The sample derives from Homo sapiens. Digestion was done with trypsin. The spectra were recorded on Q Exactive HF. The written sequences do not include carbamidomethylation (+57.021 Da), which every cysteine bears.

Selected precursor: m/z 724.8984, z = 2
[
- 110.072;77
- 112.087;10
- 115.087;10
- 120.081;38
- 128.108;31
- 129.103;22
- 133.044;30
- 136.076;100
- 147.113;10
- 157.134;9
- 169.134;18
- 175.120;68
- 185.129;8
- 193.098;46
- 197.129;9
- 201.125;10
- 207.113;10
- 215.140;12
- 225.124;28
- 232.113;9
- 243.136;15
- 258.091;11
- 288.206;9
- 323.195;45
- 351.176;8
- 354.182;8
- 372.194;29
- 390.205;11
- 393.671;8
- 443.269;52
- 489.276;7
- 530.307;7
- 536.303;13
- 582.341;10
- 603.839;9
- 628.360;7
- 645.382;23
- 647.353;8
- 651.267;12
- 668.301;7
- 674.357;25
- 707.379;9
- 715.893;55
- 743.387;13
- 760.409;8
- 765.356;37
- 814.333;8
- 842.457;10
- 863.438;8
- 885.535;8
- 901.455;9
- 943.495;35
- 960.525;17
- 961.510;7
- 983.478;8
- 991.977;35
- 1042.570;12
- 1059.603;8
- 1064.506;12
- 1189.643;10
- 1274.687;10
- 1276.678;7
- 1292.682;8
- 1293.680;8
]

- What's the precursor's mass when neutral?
  (m/z − 1.00728) × 2 = 1447.782 Da.

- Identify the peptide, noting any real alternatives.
  (ac)-LSFVTVDSNLRR 0.85

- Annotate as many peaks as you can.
  y(1) 175.120, prec-H2O++ 715.893, immonium F 120.081, y(8)-NH3 943.495, a(1) 128.108, b(3)-H2O 372.194, b(2)-H2O 225.124, y(5) 645.382, y(8) 960.525, b(2) 243.136, y(6)-NH3 743.387, y(9)-NH3 1042.570, a(2) 215.140, b(3) 390.205, y(10)-NH3 1189.643, y(7)-NH3 842.457, b(11) 1274.687, immonium R-NH3 112.087, y(10)++ 603.839, y(11)++ 647.353, y(11) 1293.680, y(9) 1059.603, y(6) 760.409, b(4) 489.276, y(5)-NH3 628.360, y(11)-NH3 1276.678, y(9)++ 530.307

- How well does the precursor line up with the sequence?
  Calc. m/z 724.8964, error +2.7 ppm.

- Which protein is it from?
  Alpha-2-macroglobulin (A2M, Q7SIH1, Bos taurus), residues 350 to 361.

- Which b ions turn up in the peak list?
  b2, b3, b4 and b11.

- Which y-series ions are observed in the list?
  y1, y5, y6, y8, y9, y10 and y11.